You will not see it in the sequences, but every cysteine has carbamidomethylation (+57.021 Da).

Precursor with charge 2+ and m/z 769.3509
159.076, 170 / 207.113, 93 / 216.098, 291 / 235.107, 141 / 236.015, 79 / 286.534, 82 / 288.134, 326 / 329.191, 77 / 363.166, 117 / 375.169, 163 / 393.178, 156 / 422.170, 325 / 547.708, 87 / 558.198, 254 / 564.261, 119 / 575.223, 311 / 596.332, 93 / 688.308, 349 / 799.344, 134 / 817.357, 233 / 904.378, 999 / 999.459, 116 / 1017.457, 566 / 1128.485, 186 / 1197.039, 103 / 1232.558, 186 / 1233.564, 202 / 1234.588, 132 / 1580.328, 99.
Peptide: GTFSQLSELH(ox)CDK [0.90]
Modified residues: oxidation on H10 | Precursor error: -0.4 ppm | Explained intensity: 85% | Cleavages seen: 9 of 12 | Measured neutral mass: 1536.687 Da | Residues whose order the peaks leave open: G1-T2, C11-K13
Peak assignments:
y3 422.170
y4 575.223
y5 688.308
y6 817.357
y7 904.378
y8 1017.457
y10 1232.558
b2 159.076
b4 393.178
y4-NH3 558.198
y6-H2O 799.344
y8-H2O 999.459
y9-H2O^2+ 564.261
b3-H2O 288.134
b4-H2O 375.169
int FS-CO 207.113
int SQ 216.098
int FS 235.107
int FSQ 363.166
y10 13C 1233.564

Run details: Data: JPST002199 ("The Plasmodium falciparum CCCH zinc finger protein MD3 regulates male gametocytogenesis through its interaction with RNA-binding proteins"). Conditions of this sample: organism: Plasmodium falciparum. Digestion: trypsin. MS/MS fragmentation: HCD.